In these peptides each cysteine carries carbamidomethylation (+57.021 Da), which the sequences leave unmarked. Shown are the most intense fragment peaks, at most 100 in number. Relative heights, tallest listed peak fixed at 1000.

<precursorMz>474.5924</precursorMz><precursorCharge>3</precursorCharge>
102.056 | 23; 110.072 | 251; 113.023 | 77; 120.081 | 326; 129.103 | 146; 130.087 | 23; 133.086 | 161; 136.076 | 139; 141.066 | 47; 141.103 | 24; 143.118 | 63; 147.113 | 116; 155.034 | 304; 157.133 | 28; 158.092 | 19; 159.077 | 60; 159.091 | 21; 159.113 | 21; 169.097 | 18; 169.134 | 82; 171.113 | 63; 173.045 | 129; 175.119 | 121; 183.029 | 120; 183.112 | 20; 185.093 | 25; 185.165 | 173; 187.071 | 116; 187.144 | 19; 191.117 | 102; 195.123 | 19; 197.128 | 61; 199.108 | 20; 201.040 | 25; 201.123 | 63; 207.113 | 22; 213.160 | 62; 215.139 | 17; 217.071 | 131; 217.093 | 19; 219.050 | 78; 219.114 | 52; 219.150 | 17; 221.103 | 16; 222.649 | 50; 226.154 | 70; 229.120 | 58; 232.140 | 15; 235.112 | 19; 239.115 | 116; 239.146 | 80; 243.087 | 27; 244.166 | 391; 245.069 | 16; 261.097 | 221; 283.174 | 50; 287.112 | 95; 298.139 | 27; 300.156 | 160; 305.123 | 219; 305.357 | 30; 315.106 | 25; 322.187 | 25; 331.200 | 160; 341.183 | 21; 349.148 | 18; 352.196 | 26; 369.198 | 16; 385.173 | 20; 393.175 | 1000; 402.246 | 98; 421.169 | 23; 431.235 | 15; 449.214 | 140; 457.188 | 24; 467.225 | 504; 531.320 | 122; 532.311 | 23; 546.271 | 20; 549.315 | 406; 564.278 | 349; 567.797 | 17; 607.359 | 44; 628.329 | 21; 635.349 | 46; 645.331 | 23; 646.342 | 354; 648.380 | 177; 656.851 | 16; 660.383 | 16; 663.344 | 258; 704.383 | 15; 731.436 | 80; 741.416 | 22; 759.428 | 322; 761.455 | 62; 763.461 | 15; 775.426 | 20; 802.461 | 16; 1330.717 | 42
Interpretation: HTIDPVIDSLSPK - 99%
Modified residues: none
Elemental formula: C63H104N16O21
Monoisotopic mass: 1420.7562 Da
Explained intensity: 37%
Bond coverage: 11 of 12
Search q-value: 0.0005
Protein match: Uncharacterized protein (BJF96_g5163, A0A2J8C3F8)
Position in protein: 701-713
Residues the ladder does not order: H1-T2
Assignments: [(110.072, "imm. H"), (129.103, "y1-H2O"), (130.087, "y1-NH3"), (147.113, "y1"), (221.103, "b2-H2O"), (222.649, "y4 2+"), (226.154, "y2-H2O"), (239.115, "b2"), (244.166, "y2"), (331.200, "y3"), (352.196, "b3"), (449.214, "b4-H2O"), (467.225, "b4"), (531.320, "y5"), (546.271, "b5-H2O"), (564.278, "b5"), (628.329, "y6-H2O"), (635.349, "a6"), (645.331, "b6-H2O"), (646.342, "y6"), (663.344, "b6"), (741.416, "y7-H2O"), (759.428, "y7")]

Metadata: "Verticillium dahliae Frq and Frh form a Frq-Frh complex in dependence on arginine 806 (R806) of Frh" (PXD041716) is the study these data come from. Sample: Verticillium dahliae JR2. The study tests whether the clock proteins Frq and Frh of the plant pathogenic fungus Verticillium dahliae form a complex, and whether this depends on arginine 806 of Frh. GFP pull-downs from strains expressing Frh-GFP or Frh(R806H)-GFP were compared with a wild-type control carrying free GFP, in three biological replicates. Mycelia grown 2 days in simulated xylem medium in light; GFP-trap pull-down; chloroform-methanol extraction; trypsin digestion with RapiGest; StageTip cleanup; LC-MS/MS on Q Exactive HF (HCD); MaxQuant/Perseus label-free analysis. Sample details: strain: JR2; material: mycelium; medium: simulated xylem medium; time: 2 days; extract: GFP pull-down eluate. Digestion enzyme: trypsin. The mass spectrometer was Q Exactive HF. Multiply charged fragments may be listed at their singly charged m/z, since the data were charge-deconvoluted.